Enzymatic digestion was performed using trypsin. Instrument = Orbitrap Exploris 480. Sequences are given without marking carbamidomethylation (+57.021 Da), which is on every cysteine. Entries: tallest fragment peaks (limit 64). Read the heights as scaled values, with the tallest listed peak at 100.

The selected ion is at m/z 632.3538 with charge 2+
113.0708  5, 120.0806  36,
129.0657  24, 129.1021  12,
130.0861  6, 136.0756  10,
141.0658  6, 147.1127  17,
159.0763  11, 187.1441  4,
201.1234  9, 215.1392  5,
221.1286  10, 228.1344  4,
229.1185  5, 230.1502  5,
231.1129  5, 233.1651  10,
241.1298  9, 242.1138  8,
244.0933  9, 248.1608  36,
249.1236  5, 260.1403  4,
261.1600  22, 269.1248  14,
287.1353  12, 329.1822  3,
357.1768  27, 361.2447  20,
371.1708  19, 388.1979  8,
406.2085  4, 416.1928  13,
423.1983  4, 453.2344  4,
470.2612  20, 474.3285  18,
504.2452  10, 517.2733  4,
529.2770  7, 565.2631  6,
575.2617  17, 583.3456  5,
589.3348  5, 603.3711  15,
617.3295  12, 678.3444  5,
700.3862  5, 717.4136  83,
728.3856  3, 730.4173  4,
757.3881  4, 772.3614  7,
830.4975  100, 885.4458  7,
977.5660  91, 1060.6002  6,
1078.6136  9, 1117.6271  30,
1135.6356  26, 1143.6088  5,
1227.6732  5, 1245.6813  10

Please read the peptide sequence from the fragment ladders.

Precursor at m/z 632.3538 and 2+, hence neutral mass 1262.693 Da.

Take water plus a proton (19.018) as the start and read the y series from the C-terminus:
y1 147.1127: +128.0949 = K
y2 248.1608: +101.0481 = T
y3 361.2447: +113.0839 = L/I
y4 474.3285: +113.0838 = L/I
y5 603.3711: +129.0426 = E
y6 717.4136: +114.0425 = N
y7 830.4975: +113.0839 = L/I
y8 977.5660: +147.0685 = F
y9 1078.6136: +101.0476 = T
y10 1135.6356: +57.0220 = G
Last y -> MH+ (whole peptide): 128.06 = possibly Q, or A + G (order not shown)

b series, N-terminal residue first, counted from a proton (1.007):
b(n) 129.0657: +128.0584 = possibly Q, or A + G (order not shown)
b(n) 287.1353: +158.0696 = possibly A + S, or G + T (order not shown)

That gives <gap 128.0584>GTFLNELLTK; these steps do not settle the rest. Leu and Ile weigh the same, so both are written L.

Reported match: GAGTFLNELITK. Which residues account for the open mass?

Gap 128.0584 -> GA (128.059)
Whole peptide: calculated 1262.687 Da, measured 1262.693.

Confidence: secure, 99%
Interpreted peaks: 147.1127 is y1, 248.1608 is y2, 361.2447 is y3, 474.3285 is y4, 603.3711 is y5, 717.4136 is y6, 830.4975 is y7, 977.5660 is y8, 1078.6136 is y9, 1135.6356 is y10, 129.0657 is b2, 287.1353 is b4, 129.1021 is y1-H2O, 130.0861 is y1-NH3, 230.1502 is y2-H2O, 700.3862 is y6-NH3, 1060.6002 is y9-H2O, 1117.6271 is y10-H2O, 269.1248 is b4-H2O, 416.1928 is b5-H2O, 529.2770 is b6-H2O, 772.3614 is b8-H2O, 885.4458 is b9-H2O, 141.0658 is int. GT-H2O, 159.0763 is int. GT, 187.1441 is int. IT-CO, 215.1392 is int. IT, 221.1286 is int. TF-CO, 228.1344 is int. LN, 231.1129 is int. TF-H2O, 233.1651 is int. FL-CO, 244.0933 is int. NE, 249.1236 is int. TF, 261.1600 is int. FL, 357.1768 is int. LNE, 470.2612 is int. LNEL, 504.2452 is int. FLNE, 120.0806 is F immonium